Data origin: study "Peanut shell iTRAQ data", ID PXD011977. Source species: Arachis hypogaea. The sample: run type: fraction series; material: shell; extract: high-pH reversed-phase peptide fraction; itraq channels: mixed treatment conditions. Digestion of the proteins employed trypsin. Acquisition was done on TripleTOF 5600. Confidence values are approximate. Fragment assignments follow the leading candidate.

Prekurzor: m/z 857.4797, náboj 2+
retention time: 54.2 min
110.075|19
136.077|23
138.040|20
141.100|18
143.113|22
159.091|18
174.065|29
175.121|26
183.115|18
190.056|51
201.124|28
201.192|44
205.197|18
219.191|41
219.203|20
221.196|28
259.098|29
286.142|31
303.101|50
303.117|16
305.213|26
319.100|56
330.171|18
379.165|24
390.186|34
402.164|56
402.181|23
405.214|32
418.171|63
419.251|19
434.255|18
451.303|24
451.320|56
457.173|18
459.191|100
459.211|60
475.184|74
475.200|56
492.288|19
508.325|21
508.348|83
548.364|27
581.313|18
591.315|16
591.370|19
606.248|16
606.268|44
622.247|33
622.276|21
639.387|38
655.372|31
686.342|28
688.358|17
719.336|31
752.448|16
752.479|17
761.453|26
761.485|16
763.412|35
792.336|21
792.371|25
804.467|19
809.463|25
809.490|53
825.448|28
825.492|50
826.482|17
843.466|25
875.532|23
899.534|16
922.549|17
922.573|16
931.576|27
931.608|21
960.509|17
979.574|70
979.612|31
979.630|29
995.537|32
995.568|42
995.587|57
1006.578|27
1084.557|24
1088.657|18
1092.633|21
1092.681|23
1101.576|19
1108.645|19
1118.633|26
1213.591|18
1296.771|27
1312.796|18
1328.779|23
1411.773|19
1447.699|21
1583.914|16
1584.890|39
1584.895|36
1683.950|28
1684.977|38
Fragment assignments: 508.348 [y2+], 475.184 [b4+], 979.574 [y7+], 418.171 [b3+], 319.100 [b2+], 451.320 [y1+], 809.490 [y5+], 190.056 [b1+], 639.387 [y3+], 622.247 [b5+], 286.142 [internal EVG], 1296.771 [y10+], 305.213 [intact tag], 792.371 [b7+], 1092.681 [y8+], 457.173 [b4-H2O+], 752.479 [y4+], 922.573 [y6+]
Plausible peptides:
  (ac)-M(ox)EVGFLGLGIMGK(itraq8) (prob. 99%)
Formula: C70[13C]7H128N17[15N]O21S2; Explained intensity: 25%; Protein's organism: Arachis hypogaea; Observed mass: 1712.945 Da; Residues the ladder does not order: none